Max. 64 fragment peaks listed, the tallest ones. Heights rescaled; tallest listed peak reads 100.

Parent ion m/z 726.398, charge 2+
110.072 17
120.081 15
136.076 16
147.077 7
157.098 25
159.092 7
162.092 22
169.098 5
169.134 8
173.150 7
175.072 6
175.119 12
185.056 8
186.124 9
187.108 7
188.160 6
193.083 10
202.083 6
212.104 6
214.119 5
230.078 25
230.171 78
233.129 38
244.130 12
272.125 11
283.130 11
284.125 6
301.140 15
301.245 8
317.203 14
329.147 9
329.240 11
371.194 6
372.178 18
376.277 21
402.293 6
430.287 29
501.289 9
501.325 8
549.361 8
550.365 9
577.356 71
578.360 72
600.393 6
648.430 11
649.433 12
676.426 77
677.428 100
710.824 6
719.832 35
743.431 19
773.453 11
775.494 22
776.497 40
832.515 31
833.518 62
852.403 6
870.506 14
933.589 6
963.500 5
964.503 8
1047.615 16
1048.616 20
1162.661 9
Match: [TMT6plex]-SLFVVGVDNVSS
Confidence: secure, 99%
Modifications: a TMT 6/10/11-plex tag on the N-terminus
Calculated mass: 1450.7870 Da
Intensity explained: 33%
Protein: Large ribosomal subunit protein uL10 (RPP0, P05317)
Protein positions: 24-35
Observed mass: 1450.781 Da
Cleavage: one end was not made by the enzyme
Stretches of unproven order: V7-V10
Identified fragments: 230.171 is tag ion | 676.426 is b4 | 577.356 is b3 | 832.515 is b6 | 430.287 is b2 | 775.494 is b5 | 120.081 is immonium F | 317.203 is b1 | 648.430 is a4 | 272.125 is int(GVD) | 193.083 is y2 | 329.147 is int(VDN) | 549.361 is a3 | 175.072 is y2-H2O | 402.293 is a2 | 371.194 is int(VGVD)

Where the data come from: The analysed material came from Saccharomyces cerevisiae. Nuclei isolated with a kit, bead-beaten in urea buffer, reduced, alkylated, methanol/chloroform precipitated, trypsin digested, C18 desalted, TMT labelled and pooled; nano C18 LC, 2 h gradient, Q Exactive HF-X, HCD MS2. The sample was digested using trypsin.